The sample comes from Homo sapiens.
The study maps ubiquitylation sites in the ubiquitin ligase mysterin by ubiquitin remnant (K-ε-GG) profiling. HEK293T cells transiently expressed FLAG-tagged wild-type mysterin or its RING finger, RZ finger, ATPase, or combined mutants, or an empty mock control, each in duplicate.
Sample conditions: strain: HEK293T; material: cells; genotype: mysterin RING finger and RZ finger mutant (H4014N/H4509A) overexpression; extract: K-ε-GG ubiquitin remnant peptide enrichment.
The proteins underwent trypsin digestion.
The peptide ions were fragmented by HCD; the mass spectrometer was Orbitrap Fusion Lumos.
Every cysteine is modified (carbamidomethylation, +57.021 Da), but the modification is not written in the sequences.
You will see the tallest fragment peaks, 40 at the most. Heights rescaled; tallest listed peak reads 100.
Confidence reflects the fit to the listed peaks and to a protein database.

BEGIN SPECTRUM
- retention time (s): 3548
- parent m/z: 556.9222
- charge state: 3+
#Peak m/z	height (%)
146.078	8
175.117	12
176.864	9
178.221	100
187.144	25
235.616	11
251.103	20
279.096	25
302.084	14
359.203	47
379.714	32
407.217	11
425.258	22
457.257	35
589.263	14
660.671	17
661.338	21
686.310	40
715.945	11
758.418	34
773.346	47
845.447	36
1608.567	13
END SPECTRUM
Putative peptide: YDLDFK[GG]SPDDPSR
Certainty: 99%
Not ruled out: none
Calculated monoisotopic mass: 1667.7427 Da | Precursor mass error: +1.2 ppm | Backbone bonds with an ion: 6 of 12 | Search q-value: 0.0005 | Protein: Alpha-enolase (ENO1, P06733) | Location: 257-269 | Order not shown by the fragments: Y1-D2, L3-K6, P11-S12
Fragment ions: 175.117 y1, 359.203 y3, 589.263 y5, 686.310 y6, 773.346 y7, 279.096 b2, 251.103 a2